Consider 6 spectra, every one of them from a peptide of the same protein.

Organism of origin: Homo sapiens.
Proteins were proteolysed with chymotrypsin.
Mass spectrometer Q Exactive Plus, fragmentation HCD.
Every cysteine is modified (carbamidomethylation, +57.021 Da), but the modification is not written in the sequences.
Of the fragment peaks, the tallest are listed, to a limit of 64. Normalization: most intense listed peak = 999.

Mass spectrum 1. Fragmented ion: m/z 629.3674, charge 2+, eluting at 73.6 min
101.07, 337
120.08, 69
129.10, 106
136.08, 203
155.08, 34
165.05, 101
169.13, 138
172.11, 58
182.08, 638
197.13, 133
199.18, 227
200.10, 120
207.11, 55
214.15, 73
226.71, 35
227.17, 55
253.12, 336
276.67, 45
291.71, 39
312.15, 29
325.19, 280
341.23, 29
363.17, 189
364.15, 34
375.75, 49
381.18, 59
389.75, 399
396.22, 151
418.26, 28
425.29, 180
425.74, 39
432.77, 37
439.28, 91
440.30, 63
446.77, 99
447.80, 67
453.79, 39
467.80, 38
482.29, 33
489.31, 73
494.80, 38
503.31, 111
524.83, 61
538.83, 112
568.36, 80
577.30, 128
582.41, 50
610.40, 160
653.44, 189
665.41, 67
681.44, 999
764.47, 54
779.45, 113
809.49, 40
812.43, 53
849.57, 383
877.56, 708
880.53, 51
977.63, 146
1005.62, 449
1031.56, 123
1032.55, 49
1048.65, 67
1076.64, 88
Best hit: LIGRGLAPVQAY
Posterior probability: 99%
Peaks accounted for:
101.07	imm(Q)
136.08	imm(Y)
169.13	PV-CO internal
172.11	QA-CO internal
182.08	y1
197.13	PV internal
199.18	a2
200.10	QA internal
227.17	b2
253.12	y2
325.19	PVQ internal
341.23	b7++
363.17	y3-H2O
364.15	y3-NH3
381.18	y3
389.75	b8++
396.22	APVQ internal
439.28	b9++
440.30	b4
494.80	b10-NH3++
503.31	b10++
538.83	b11++
577.30	y5
582.41	a6
610.40	b6
653.44	a7
681.44	b7
849.57	a9
877.56	b9
1005.62	b10
1031.56	y10

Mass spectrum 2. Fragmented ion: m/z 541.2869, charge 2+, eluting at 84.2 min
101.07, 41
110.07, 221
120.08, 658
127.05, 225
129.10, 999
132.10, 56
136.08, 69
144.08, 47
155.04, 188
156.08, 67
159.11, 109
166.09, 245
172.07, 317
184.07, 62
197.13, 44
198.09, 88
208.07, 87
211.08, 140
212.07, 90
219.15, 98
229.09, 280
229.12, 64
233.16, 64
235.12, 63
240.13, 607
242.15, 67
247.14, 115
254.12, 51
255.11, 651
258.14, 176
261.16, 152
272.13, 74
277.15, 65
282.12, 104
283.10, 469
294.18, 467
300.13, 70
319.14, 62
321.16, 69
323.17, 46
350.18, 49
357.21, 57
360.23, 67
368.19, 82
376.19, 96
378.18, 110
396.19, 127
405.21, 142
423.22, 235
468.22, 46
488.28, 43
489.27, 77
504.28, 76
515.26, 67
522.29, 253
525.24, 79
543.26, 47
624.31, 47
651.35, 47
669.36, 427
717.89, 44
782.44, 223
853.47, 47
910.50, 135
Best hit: GNGALFVEKF
Posterior probability: 99%
Peaks accounted for:
120.08	imm(F)
144.08	a2
155.04	b2-NH3
166.09	y1
172.07	b2
211.08	b3-H2O
212.07	b3-NH3
219.15	FV-CO internal
229.09	b3
229.12	VE internal
233.16	LF-CO internal
240.13	EK-H2O internal
242.15	GAL internal
247.14	FV internal
258.14	EK internal
261.16	LF internal
272.13	a4
277.15	y2-NH3
282.12	b4-H2O
283.10	b4-NH3
294.18	y2
300.13	b4
357.21	VEK internal
360.23	LFV internal
376.19	FVE internal
396.19	b5-NH3
405.21	y3-H2O
423.22	y3
489.27	LFVE internal
504.28	y4-H2O
522.29	y4
543.26	b6-NH3
651.35	y5-H2O
669.36	y5
782.44	y6
910.50	y8

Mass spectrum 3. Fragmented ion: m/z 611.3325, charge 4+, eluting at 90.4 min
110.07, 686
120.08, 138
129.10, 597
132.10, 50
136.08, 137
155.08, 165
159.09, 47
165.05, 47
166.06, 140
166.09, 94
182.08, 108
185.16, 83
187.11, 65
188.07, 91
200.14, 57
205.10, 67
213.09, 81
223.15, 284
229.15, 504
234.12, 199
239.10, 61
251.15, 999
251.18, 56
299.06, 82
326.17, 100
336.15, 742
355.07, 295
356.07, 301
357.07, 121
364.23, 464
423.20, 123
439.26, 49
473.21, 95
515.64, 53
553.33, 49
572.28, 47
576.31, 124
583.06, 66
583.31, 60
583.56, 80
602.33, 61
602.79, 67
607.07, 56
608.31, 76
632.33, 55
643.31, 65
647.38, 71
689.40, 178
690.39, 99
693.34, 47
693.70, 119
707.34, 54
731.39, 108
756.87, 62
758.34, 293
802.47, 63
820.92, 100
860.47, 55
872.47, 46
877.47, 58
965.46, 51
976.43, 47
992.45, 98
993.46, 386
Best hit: LHIPDIIKVAKENNVDAVHPGY
Posterior probability: 99%
Peaks accounted for:
110.07	imm(H)
136.08	imm(Y)
155.08	PG internal
182.08	y1
200.14	AK internal
213.09	PD internal
223.15	a2
251.15	b2
326.17	IPD internal
336.15	y3
364.23	b3
423.20	DAVH internal
439.26	IPDI internal
473.21	y4
572.28	y5
576.31	b5
583.06	y21++++
583.31	y21++++ isotope
583.56	y21++++ 2nd isotope
607.07	prec-NH3++++
643.31	y6
689.40	b6
693.70	y19+++
707.34	y13++
731.39	y20+++
756.87	y14++
758.34	y7
802.47	b7
820.92	y15++
877.47	y16++

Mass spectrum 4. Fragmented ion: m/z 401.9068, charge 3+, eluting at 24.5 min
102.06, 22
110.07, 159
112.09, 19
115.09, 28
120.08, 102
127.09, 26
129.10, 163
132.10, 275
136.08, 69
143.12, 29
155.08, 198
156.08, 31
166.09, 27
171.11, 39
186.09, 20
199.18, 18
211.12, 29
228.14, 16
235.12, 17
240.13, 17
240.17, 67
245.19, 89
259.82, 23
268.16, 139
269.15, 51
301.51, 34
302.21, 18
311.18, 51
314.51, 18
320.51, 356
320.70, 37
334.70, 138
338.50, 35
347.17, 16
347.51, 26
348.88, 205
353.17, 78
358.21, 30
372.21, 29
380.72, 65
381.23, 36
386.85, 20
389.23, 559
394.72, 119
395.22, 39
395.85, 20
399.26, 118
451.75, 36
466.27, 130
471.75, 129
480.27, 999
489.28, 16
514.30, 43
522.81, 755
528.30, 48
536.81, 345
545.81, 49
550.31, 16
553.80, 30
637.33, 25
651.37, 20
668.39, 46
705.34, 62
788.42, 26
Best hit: ARAVRNHPGLL
Posterior probability: 99%
Peaks accounted for:
110.07	imm(H)
112.09	imm(R-NH3)
127.09	PG-CO internal
132.10	y1
143.12	AV-CO internal
155.08	PG internal
171.11	AV internal
211.12	b2-NH3
228.14	b2
235.12	HP internal
245.19	y2
268.16	PGL internal
302.21	y3
334.70	b6++
394.72	b7-NH3++
395.22	y7-NH3++
399.26	y4
451.75	b8++
471.75	b9-NH3++
480.27	b9++
528.30	b10-NH3++
536.81	b10++
651.37	b6-NH3
668.39	b6

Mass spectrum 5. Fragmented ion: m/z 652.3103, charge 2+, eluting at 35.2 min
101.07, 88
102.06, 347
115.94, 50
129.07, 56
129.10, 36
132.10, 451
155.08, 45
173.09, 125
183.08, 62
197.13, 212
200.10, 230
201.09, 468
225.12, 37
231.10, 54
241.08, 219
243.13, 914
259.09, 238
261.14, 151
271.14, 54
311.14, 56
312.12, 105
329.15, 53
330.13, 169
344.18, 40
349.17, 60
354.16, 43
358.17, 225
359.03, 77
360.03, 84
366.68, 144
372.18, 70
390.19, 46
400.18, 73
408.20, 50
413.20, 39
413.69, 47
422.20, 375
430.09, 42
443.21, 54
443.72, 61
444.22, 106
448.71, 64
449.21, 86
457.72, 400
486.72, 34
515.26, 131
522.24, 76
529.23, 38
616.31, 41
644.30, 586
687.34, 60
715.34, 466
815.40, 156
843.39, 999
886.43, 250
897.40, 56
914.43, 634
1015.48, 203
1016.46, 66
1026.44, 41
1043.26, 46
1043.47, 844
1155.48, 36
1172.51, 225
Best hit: SRAEAEAQAEEL
Posterior probability: 99%
Peaks accounted for:
101.07	imm(Q)
102.06	imm(E)
132.10	y1
173.09	AE-CO internal
183.08	AE-H2O internal
200.10	AQ internal
201.09	AE internal
231.10	EE-CO internal
241.08	EE-H2O internal
243.13	y2-H2O
259.09	EE internal
261.14	y2
271.14	AQA internal
311.14	EAQ-H2O internal
312.12	EAE-H2O internal
329.15	EAQ internal
330.13	EAE internal
349.17	b7-H2O++
358.17	b7++
372.18	y3-H2O
390.19	y3
400.18	AEAQ internal
413.20	b8-H2O++
413.69	b8-NH3++
422.20	b8++
443.21	y4-H2O
444.22	b4
448.71	b9-H2O++
457.72	b9++
515.26	b5
522.24	b10++
616.31	a6
644.30	b6
687.34	a7
715.34	b7
815.40	a8
843.39	b8
886.43	a9
897.40	b9-NH3
914.43	b9
1015.48	a10
1026.44	b10-NH3
1043.47	b10
1155.48	b11-NH3
1172.51	b11

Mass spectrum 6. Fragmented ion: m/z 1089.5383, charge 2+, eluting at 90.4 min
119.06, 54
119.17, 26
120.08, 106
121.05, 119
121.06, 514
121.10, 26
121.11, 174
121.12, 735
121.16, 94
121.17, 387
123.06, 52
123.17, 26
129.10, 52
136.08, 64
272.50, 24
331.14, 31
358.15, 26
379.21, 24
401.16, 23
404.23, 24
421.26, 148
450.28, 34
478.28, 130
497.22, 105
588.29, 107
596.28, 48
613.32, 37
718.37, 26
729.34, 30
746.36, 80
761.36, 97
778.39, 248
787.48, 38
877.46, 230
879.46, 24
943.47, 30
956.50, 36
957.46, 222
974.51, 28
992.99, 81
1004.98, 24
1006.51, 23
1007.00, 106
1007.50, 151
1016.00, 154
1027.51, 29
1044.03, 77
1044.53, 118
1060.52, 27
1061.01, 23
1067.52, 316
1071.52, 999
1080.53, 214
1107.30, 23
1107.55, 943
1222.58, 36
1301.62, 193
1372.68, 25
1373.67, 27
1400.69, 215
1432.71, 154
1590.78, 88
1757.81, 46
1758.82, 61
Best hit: VACTRGTPLDTEVPMERVF
Posterior probability: 99%
Peaks accounted for:
120.08	imm(F)
331.14	b3
404.23	y3-NH3
421.26	y3
588.29	b5
718.37	a7
729.34	b7-NH3
746.36	b7
761.36	y6-NH3
778.39	y6
877.46	y7
956.50	b9
957.46	b17++
1007.00	b18++
1007.50	b18++ isotope
1071.52	b10
1080.53	prec-H2O++
1107.55	y9
1222.58	y10
1301.62	b12
1400.69	b13
1432.71	y12
1590.78	y14
1757.81	b16
1758.82	b16 isotope

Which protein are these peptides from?
Pyruvate carboxylase, mitochondrial (PC, P11498).

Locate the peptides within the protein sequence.
LIGRGLAPVQAY (85-96), LHIPDIIKVAKENNVDAVHPGY (97-118), GNGALFVEKF (229-238), ARAVRNHPGLL (554-564), VACTRGTPLDTEVPMERVF (814-832), SRAEAEAQAEEL (927-938).

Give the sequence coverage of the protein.
Sequence coverage is 7% (86 of 1178 residues).